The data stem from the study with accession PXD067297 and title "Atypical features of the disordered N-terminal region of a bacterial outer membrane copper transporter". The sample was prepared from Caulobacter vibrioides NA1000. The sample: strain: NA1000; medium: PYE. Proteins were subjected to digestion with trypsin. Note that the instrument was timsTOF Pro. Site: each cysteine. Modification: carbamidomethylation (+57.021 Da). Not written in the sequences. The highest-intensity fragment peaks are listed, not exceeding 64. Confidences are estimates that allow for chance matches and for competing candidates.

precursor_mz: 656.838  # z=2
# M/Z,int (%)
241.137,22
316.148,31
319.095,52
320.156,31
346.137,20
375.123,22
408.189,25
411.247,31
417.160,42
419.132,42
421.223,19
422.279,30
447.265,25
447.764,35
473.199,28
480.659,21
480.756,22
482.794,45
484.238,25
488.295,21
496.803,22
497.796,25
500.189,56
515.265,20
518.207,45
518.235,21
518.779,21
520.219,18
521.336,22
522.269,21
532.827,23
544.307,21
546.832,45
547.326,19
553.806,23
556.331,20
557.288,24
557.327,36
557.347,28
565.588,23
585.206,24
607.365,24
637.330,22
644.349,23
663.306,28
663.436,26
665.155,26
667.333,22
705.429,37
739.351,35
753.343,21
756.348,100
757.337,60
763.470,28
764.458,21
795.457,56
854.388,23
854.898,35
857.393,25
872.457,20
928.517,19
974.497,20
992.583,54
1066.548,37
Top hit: SDDVTPAAPLVLD
Match probability: 70%
Could also be: nothing close
Observed mass: 1311.661 Da
Fragment assignments: b8 = 757.337, y8 = 795.457, b5 = 518.207, b4 = 417.160, b11 = 1066.548, b9 = 854.388, y5 = 556.331